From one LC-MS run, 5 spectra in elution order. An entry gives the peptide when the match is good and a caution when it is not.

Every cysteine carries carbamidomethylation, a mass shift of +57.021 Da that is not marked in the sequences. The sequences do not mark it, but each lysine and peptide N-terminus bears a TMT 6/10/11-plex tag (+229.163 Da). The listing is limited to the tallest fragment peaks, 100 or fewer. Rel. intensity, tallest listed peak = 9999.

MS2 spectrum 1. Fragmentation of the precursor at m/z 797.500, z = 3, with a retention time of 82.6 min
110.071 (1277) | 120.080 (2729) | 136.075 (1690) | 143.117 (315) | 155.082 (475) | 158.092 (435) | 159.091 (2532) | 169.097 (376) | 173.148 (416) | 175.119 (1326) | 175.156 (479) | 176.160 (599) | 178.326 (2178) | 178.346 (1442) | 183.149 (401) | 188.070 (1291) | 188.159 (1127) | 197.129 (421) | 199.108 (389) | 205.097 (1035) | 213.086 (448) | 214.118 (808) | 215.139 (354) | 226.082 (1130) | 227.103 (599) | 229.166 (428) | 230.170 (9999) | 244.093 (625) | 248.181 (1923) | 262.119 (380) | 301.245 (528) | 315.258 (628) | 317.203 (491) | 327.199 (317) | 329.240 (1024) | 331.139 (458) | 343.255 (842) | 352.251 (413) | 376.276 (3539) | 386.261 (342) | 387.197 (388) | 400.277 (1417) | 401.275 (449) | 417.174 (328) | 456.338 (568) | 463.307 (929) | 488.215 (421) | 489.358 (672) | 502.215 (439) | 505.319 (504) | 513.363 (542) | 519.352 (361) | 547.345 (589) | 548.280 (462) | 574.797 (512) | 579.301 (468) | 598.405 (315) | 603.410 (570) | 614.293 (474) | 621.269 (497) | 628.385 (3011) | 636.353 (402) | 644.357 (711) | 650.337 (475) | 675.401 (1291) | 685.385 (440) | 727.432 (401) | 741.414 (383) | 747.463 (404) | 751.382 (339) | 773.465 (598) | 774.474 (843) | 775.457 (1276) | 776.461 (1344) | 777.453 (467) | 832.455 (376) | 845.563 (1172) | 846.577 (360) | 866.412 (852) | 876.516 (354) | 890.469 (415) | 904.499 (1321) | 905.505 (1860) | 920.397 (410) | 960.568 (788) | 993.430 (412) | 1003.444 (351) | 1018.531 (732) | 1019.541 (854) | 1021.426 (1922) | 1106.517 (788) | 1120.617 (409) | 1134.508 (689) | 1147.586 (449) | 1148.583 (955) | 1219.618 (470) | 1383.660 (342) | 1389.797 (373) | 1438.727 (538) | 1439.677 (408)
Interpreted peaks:
230.170: whole tag
376.276: y1
120.080: immonium F
159.091: immonium W
400.277: b2
675.401: b4
845.563: y6
463.307: y2
774.474: b5
343.255: b1
315.258: a1
773.465: b9 2+
547.345: b3
519.352: a3
386.261: y5-NH3 2+
Proposed sequence: LGFQVWLKN[Deamidated]GVILSK [high, 90%]
Mods: deamidation on N9; Bonds covered: 8 of 14; Precursor neutral mass: 2389.478 Da

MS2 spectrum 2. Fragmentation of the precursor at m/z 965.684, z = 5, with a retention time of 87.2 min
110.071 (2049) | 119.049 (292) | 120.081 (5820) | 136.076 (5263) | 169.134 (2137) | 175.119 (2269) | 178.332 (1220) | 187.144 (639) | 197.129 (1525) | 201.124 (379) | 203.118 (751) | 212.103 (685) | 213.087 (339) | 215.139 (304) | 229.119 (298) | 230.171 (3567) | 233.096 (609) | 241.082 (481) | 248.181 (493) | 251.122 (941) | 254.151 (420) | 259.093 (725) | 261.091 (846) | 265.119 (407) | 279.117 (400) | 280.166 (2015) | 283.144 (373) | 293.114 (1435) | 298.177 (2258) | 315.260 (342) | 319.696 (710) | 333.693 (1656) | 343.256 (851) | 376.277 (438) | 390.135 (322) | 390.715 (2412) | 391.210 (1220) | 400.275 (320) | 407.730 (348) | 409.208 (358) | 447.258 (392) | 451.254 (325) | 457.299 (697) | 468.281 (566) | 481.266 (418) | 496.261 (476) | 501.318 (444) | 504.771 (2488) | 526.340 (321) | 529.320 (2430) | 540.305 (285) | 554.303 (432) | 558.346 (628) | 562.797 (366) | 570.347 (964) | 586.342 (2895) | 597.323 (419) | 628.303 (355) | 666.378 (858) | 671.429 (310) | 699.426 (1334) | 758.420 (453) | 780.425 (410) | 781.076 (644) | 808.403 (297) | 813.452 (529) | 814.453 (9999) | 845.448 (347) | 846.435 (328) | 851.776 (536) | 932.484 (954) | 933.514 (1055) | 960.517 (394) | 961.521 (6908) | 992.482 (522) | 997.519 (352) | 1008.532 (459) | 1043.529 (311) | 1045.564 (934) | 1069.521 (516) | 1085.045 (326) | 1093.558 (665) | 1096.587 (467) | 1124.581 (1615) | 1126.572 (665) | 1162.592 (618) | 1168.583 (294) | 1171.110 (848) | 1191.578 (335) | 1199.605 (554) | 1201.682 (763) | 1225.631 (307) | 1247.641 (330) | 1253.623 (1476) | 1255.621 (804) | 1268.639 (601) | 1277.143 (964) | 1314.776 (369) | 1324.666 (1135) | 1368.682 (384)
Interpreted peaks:
814.453: b5
961.521: b6
120.081: immonium F
136.076: immonium Y
230.171: whole tag
586.342: b3
175.119: y1
298.177: int. PVT
169.134: int. PV-CO
110.071: immonium H
280.166: int. PVT-H2O
1124.581: b7
197.129: int. PV
1253.623: b8
293.114: int. YE
699.426: b4
1324.666: b9
570.347: int. PDK
1277.143: y19 2+
251.122: int. FM-CO
343.256: b1
1171.110: y17 2+
261.091: int. ME
259.093: int. EE
457.299: b2
212.103: int. PN
781.076: y17 3+
187.144: int. TI-CO
558.346: a3
1162.592: y17-NH3 2+
233.096: int. ME-CO
1268.639: y19-NH3 2+
468.281: y3
851.776: y19 3+
992.482: y16 2+
1069.521: y8-NH3
241.082: int. EE-H2O
1096.587: a7
597.323: y4
265.119: int. YE-CO
279.117: int. FM
201.124: int. VT
315.260: a1
213.087: int. PD
451.254: y3-NH3
390.135: int. MEE
671.429: a4
1225.631: a8
215.139: int. TI
229.119: int. ID
808.403: y6-NH3
1168.583: y9-NH3
Proposed sequence: LNEIDFYEAFMEEPVTIPDKPNSEEEIVNFVEEHRR picked at isotope +1 [high, 90%]
Mods: only the fixed ones; Bonds covered: 15 of 35; Precursor neutral mass: 4823.384 Da (M+1 peak)

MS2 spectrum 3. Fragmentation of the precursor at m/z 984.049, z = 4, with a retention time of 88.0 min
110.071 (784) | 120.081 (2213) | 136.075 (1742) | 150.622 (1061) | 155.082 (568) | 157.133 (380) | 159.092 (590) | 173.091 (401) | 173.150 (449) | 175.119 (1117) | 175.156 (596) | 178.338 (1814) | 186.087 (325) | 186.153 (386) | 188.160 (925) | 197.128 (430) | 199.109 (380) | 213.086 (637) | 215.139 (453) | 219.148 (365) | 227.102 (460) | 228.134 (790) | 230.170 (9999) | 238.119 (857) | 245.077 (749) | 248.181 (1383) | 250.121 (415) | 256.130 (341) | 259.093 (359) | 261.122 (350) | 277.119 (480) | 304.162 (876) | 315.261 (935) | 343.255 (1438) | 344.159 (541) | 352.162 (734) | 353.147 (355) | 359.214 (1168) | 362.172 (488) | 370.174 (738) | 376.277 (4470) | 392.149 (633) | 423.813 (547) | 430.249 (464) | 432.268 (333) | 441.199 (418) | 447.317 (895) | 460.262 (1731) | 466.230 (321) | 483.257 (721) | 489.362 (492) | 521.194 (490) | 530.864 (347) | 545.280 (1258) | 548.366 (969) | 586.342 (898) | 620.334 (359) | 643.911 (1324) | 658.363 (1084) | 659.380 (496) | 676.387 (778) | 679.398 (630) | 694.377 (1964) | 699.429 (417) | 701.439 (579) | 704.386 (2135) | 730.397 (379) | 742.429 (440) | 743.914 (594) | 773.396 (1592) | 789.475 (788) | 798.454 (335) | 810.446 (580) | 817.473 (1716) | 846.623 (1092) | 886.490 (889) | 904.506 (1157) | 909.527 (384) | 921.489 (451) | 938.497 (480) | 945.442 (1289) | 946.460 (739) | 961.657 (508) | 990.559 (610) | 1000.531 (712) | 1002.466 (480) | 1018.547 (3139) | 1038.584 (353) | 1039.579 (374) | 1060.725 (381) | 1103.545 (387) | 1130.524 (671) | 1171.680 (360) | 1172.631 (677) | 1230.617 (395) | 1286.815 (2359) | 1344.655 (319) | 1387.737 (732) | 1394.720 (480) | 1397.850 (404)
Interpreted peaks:
230.170: whole tag
376.277: y1
1018.547: b7
1286.815: y7
120.081: immonium F
704.386: b4
460.262: b2
817.473: b5
643.911: y7 2+
359.214: b1
904.506: b6
846.623: y3
886.490: b6-H2O
238.119: int. PGT-H2O
789.475: a5
676.387: a4
370.174: int. NPGT
1387.737: b11
483.257: int. PGTNL
1000.531: b7-H2O
1172.631: b9
392.149: int. FED
423.813: y3 2+
961.657: y4
489.362: y2
521.194: int. FEDE
441.199: int. PEVD
699.429: y8-NH3 2+
1397.850: y8-NH3
1060.725: y5
530.864: y5 2+
256.130: int. PGT
432.268: a2
Proposed sequence: ETPFLSNPGTNLVFEDEITALQPEVDKLK picked at isotope +1 [high, 90%]
Mods: only the fixed ones; Bonds covered: 14 of 28; Precursor neutral mass: 3932.167 Da (M+1 peak)

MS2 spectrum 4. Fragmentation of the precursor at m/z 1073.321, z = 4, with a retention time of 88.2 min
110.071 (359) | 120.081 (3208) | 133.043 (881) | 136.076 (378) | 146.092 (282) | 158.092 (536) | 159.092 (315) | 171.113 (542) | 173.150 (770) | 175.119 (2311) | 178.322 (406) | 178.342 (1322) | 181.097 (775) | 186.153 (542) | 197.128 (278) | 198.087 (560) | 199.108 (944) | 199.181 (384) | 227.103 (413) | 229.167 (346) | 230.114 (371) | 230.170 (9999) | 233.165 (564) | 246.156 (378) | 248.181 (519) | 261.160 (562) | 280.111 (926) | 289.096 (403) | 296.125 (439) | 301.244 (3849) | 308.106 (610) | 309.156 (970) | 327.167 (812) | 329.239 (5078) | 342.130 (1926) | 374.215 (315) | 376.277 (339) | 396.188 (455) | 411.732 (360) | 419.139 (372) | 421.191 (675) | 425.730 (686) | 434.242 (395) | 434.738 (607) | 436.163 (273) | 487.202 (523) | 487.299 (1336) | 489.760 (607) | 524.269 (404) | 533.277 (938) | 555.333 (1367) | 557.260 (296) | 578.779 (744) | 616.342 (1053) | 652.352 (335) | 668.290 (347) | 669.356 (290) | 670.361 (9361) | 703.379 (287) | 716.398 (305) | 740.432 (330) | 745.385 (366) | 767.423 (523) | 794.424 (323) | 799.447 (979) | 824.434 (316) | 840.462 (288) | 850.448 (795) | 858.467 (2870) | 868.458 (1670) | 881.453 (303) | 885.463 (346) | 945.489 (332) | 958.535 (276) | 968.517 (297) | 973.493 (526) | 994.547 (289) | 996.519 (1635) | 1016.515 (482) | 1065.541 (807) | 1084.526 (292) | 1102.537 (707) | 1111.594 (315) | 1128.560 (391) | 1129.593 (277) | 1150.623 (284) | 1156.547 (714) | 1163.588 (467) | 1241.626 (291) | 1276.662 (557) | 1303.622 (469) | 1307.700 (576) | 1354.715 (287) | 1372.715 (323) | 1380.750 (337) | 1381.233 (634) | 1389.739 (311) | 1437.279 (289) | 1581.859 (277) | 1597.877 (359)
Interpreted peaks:
230.170: whole tag
670.361: b4
329.239: b1
301.244: a1
120.081: immonium F
858.467: y7
175.119: y1
342.130: int. PED
868.458: b6
996.519: b7
555.333: b3
487.299: y4
616.342: y5
799.447: y13 2+
309.156: int. PTQ-H2O
199.108: int. PT
280.111: int. CF-CO
133.043: immonium C(cam)
327.167: int. PTQ
850.448: b6-H2O
181.097: int. PT-H2O
1156.547: b8
1102.537: y9
421.191: int. CFL
308.106: int. CF
233.165: int. FL-CO
261.160: int. FL
171.113: int. PT-CO
158.092: y1-NH3
973.493: y8
487.202: int. EDLE
767.423: b5
1303.622: b9
227.103: int. PE
289.096: int. QC
1128.560: a8
246.156: y2
230.114: int. TQ
745.385: y6
1597.877: y13
668.290: int. PEDPTQ
1380.750: y21 2+
652.352: b4-H2O
374.215: y3
1084.526: y9-H2O
1241.626: y10-NH3
1437.279: y22 2+
840.462: y7-H2O
703.379: int. TEKD
1150.623: y17 2+
958.535: y22 3+
436.163: int. QCF
Proposed sequence: VPEDPTQCFLLFANQTEKDIILREDLEELQAR picked at isotope +1 [high, 85%] / VPEDPTQCFLLFAN[Deamidated]QTEKDIILREDLEELQAR [very low, 10%]
A deamidated peptide is hard to tell from a heavier isotope of the unmodified one.
Mods: only the fixed ones; Bonds covered: 21 of 31; Precursor neutral mass: 4289.255 Da (M+1 peak)

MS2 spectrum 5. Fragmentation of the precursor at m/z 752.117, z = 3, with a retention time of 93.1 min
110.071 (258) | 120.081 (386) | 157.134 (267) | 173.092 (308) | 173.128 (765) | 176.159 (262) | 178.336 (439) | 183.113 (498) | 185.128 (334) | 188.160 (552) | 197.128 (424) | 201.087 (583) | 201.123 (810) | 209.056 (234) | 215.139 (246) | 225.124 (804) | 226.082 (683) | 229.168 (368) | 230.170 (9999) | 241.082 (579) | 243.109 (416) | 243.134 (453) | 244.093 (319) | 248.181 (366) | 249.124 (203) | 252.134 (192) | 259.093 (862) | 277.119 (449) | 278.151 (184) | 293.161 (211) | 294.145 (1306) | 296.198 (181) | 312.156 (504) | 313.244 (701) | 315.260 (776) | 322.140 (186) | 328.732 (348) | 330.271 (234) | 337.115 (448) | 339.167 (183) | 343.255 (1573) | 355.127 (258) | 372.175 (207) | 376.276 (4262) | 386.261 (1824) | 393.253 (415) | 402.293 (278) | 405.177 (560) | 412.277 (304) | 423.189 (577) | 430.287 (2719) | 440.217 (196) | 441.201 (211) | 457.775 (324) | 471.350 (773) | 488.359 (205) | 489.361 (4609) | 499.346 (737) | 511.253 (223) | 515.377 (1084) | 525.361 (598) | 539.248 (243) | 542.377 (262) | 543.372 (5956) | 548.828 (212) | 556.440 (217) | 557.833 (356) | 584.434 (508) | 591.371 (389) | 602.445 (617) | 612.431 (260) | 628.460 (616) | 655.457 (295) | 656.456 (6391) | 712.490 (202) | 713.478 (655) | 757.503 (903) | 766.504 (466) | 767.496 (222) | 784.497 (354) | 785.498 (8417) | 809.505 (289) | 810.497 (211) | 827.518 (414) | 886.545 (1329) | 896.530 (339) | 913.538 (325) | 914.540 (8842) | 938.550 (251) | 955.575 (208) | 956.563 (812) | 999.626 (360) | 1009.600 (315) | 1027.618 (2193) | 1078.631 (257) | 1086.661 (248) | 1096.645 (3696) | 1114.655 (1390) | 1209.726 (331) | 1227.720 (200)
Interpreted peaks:
230.170: whole tag
914.540: b6
785.498: b5
656.456: b4
543.372: b3
489.361: y2
376.276: y1
1096.645: b8-H2O
430.287: b2
1027.618: b7
343.255: b1
1114.655: b8
886.545: a6
515.377: a3
757.503: a5
259.093: int. EE
956.563: y6
201.123: int. SL
225.124: int. LE-H2O
315.260: a1
471.350: y2-H2O
173.128: int. SL-CO
226.082: int. N[Ammonia-loss]Q
713.478: y4-NH3
602.445: y3
628.460: a4
525.361: b3-H2O
201.087: int. AE
241.082: int. EE-H2O
584.434: y3-H2O
183.113: int. SL-H2O
243.134: int. LE
337.115: int. EN[Ammonia-loss]Q-H2O
827.518: y5
999.626: a7
896.530: b6-H2O
185.128: int. LA
1209.726: b9-H2O
173.092: int. AE-CO
412.277: b2-H2O
402.293: a2
157.134: int. LA-CO
355.127: int. EN[Ammonia-loss]Q
938.550: y6-H2O
1086.661: a8
215.139: int. LE-CO
810.497: y5-NH3
372.175: int. LEE
712.490: y4-H2O
339.167: int. N[Ammonia-loss]QL
Proposed sequence: LSLLEELSLAEN[Ammonia-loss]QLLK [moderate, 70%] / LSLLEELSLAENQ[Ammonia-loss]LLK [very low, 5%]
The doubt is over which residue is modified.
Precursor neutral mass: 2253.329 Da

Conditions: Species: Homo sapiens. The study screens proteins in lower extremity arteries from patients with type 2 diabetes and from non-diabetic controls to find therapeutic targets for diabetic vascular complications. Three diabetic and three control artery samples, obtained at amputation, were labelled with a 6-plex TMT and measured together in repeated injections. Lower extremity artery tissue from amputations; proteins digested and TMT6-labelled, pooled, analysed by LC-MS/MS on a TripleTOF 5600 with a 95 min gradient, two repeat injections. Experimental condition: material: lower extremity artery. The peptides come from proteins digested with trypsin. Data were collected with HCD fragmentation on TripleTOF 5600.